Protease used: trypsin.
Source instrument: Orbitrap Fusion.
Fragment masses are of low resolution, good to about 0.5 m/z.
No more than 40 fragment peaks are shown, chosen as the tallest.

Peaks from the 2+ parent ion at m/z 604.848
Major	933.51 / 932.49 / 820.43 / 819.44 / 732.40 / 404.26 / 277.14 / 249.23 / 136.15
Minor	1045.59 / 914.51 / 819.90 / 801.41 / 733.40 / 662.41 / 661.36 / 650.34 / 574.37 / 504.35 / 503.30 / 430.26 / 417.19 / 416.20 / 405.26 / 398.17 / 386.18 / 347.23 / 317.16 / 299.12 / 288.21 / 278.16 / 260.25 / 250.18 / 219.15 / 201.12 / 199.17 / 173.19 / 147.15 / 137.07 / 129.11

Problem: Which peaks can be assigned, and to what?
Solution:
y1+ +K 147.15
y2+ +L 260.25
y3+ +S 347.23
y4+ +G 404.26
y5+ +V 503.30
y6+ +A 574.37
y7+ +S 661.36
y8+ +A 732.40
y9+ +S 819.44
y10+ +I 932.49
y11+ +L 1045.59
b2+ +YL 277.14
y1-H2O+ 129.11
y4-H2O+ 386.18
y9-H2O+ 801.41
y10-H2O+ 914.51
a2+ 249.23
y4+ M+1 405.26
y5+ M+1 504.35
y7+ M+1 662.41
y8+ M+1 733.40
y10+ M+1 933.51

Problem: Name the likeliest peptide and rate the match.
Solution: YLISASAVGSLK (almost certain)